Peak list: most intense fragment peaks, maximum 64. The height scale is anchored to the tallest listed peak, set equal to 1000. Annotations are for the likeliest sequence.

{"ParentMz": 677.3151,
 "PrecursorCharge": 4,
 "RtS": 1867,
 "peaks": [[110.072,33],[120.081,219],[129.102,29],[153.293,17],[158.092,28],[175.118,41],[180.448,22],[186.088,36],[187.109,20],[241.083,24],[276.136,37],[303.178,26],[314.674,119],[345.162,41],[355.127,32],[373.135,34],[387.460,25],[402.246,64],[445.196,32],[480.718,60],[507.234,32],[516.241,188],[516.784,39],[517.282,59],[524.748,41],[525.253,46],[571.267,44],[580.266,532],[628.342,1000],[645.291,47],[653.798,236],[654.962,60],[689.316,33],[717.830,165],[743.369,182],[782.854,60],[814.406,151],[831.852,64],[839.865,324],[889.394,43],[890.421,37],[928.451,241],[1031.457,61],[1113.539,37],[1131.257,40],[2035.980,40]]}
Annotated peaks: 175.118: y1 +R | 303.178: y2 +Q | 402.246: y3 +V | 628.342: y5 +PE | 314.674: y5²⁺ | 743.369: y6 +D | 814.406: y7 +A | 928.451: y8 +N | 689.316: b5 | 345.162: b5²⁺ | 889.394: b7 +AE | 445.196: b7²⁺ | 480.718: b8²⁺ +A | 1031.457: b9 +A | 516.241: b9²⁺ | 580.266: b10²⁺ +Q | 653.798: b11²⁺ +F | 717.830: b12²⁺ +Q | 839.865: b14²⁺ +ED | 654.962: b17³⁺ +VNA | 158.092: y1-NH3 | 507.234: b9-H2O²⁺ | 571.267: b10-H2O²⁺ | 645.291: b11-NH3²⁺ | 186.088: int NA | 276.136: int QF | 355.127: int QED-H2O | 373.135: int QED | 110.072: immonium H | 120.081: immonium F
Rank 1: EREHHAEAAQFQEDVNADPEVQR with an M+1 precursor 0.90
PTMs: none | Elemental formula: C112H169N37O42 | Monoisotopic mass: 2704.2226 Da | Explained intensity: 87% | Bonds covered: 15 of 22 | Source protein: tRNA-splicing endonuclease subunit Sen54 (TSEN54, Q7Z6J9) | Location: 352-374 | Taxon: Homo sapiens | Order taken from the database: E1-H5, A6-E7, E13-D14, P19-E20

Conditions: Sample origin: Homo sapiens. Proteins were proteolysed with trypsin. Fragmentation | HCD.